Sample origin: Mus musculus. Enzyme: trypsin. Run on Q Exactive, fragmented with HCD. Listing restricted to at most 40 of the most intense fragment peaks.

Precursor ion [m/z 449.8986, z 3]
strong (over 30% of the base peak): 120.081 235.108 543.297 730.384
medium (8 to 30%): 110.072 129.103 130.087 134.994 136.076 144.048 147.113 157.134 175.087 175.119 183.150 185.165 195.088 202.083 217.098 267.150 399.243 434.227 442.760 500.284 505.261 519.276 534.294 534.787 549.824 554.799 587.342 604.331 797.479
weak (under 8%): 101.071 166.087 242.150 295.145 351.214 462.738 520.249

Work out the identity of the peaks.
147.11: y1 +K
587.34: y4 +HRF
797.48: y6 +PL
399.24: y6^2+
442.76: y7^2+ +S
543.30: y9^2+ +SN
129.10: y1-H2O
130.09: y1-NH3
534.29: y9-H2O^2+
534.79: y9-NH3^2+
235.11: a2
202.08: internal SN
110.07: imm. H
120.08: imm. F

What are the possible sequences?
DFSNSPLHRFK, probability 0.99